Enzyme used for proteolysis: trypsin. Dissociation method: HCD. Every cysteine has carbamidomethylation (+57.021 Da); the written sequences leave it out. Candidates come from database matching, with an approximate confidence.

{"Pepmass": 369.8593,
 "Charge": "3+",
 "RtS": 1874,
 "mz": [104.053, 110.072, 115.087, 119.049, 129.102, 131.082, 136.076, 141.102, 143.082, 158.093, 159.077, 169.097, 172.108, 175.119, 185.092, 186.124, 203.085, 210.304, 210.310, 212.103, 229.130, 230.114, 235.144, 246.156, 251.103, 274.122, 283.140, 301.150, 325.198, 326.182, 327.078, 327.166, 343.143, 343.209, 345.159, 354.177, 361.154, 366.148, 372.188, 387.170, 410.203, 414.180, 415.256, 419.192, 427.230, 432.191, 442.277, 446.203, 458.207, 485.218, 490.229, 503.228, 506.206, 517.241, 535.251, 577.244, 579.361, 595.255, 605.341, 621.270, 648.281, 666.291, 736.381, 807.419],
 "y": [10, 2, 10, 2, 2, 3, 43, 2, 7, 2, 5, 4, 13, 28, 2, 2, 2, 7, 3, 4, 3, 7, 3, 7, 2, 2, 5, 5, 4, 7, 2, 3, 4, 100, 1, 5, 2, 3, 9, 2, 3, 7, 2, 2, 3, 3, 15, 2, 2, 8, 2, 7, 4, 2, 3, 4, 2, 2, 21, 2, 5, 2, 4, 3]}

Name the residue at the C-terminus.
R, arginine.

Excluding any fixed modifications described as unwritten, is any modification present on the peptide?
None.

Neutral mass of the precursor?
1106.556 Da. Working: subtract the proton mass 1.00728 from the m/z, then multiply by 3.

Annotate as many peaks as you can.
175.119 y1 +R, 246.156 y2 +A, 343.209 y3 +P, 172.108 y3++, 442.277 y4 +V, 605.341 y5 +Y, 736.381 y6 +M, 807.419 y7 +A, 143.082 b2 +AA, 230.114 b3 +S, 301.150 b4 +A, 372.188 b5 +A, 503.228 b6 +M, 666.291 b7 +Y, 158.093 y1-NH3, 229.130 y2-NH3, 325.198 y3-H2O, 326.182 y3-NH3, 212.103 b3-H2O, 283.140 b4-H2O, 354.177 b5-H2O, 485.218 b6-H2O, 648.281 b7-H2O, 115.087 a2, 131.082 int. AS-CO, 141.102 int. PA-CO, 159.077 int. AS, 169.097 int. PA, 203.085 int. AM, 274.122 int. AAM, 361.154 int. SAAM, 366.148 int. AMY, 104.053 Imm-M, 136.076 Imm-Y

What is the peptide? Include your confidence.
1) AASAAMYVPAR (prob. 99%)